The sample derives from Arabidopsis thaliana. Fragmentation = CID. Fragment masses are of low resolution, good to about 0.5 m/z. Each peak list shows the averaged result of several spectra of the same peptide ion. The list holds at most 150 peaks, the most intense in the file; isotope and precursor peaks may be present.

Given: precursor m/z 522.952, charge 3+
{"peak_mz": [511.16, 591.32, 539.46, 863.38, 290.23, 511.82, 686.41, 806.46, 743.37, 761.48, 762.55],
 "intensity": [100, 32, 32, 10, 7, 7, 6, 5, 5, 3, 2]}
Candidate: (+304.21)-VWTDGLTSLDR
Confidence: 90%
Modified residues: an iTRAQ 8-plex tag on the N-terminus; Formula: C62[13C]7H111N18[15N]O22; Theoretical neutral mass: 1565.8356 Da; Matched intensity: 49%; Bonds covered: 5 of 10; From protein: Ribulose bisphosphate carboxylase large chain (rbcL, O03042); Taxon: Arabidopsis thaliana; Order taken from the database: V1-D4, S8-L9, D10-R11
Fragment ions: 290.23 (y2), 591.32 (y5), 761.48 (y7), 806.46 (b4), 863.38 (b5), 539.46 (b7 2+), 686.41 (y6-H2O), 743.37 (y7-H2O), 762.55 (y7 isotope)